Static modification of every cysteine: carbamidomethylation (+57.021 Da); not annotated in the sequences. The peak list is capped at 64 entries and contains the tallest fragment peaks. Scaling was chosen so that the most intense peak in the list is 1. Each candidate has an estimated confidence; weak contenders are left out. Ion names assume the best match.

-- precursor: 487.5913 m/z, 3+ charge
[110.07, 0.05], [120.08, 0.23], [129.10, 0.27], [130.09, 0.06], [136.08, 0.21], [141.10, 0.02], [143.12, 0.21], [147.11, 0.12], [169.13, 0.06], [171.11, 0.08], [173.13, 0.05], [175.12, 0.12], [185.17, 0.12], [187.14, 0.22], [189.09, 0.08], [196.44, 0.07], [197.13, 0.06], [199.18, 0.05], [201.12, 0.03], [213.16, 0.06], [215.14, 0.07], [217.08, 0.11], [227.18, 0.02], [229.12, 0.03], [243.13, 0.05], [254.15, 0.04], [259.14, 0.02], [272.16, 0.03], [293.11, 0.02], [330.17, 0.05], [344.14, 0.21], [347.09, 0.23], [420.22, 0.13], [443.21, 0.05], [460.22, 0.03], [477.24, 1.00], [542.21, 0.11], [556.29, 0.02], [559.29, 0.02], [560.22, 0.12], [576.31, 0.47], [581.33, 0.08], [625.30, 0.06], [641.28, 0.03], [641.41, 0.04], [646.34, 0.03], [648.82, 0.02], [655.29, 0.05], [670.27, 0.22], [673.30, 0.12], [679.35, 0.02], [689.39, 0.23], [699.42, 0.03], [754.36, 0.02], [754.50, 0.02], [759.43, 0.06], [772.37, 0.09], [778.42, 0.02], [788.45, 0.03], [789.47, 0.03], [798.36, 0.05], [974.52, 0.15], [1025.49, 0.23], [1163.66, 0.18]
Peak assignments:
175.12: y1+ +R
420.22: y4+ +GST
477.24: y5+ +G
576.31: y6+ +V
689.39: y7+ +L
788.45: y8+ +V
217.08: b2+ +SE
330.17: b3+ +I
560.22: b5+ +DD
673.30: b6+ +I
772.37: b7+ +V
259.14: y2-NH3+
460.22: y5-NH3+
559.29: y6-NH3+
542.21: b5-H2O+
655.29: b6-H2O+
754.36: b7-H2O+
189.09: a2+
185.17: int(IV-CO)
201.12: int(ID-CO)
213.16: int(IV)
215.14: int(EI-CO)
229.12: int(ID)
243.13: int(EI)
344.14: int(IDD)
443.21: int(DDIV)
Putative peptide: SEIDDIVLVGGSTR
Certainty: 0.99
Runners-up: n/a
Formula: C61H105N17O24; Calculated monoisotopic mass: 1459.7518 Da; Mass error: +0.2 ppm; Intensity explained: 50%; Bond coverage: 9 of 13; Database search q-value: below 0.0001; From protein: Endoplasmic reticulum chaperone BiP (SMACR_06157, A0A8S8ZYZ2); Taxon: Sordaria macrospora; Measured neutral mass: 1459.752 Da; Residues the ladder does not order: S1-E2, G11-T13

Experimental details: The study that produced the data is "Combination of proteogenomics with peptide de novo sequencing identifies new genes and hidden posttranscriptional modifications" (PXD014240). Sample from Sordaria macrospora. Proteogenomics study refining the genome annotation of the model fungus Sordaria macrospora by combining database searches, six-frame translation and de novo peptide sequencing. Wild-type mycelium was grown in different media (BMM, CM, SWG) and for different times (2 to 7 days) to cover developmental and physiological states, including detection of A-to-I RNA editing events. The sample: strain: R19027 (wild type); genotype: wild type; genome: PRJNA391581; material: mycelium; time: 7 days; medium: BMM liquid medium; method: trypsin digestion, pH 8. Protein cleavage by trypsin.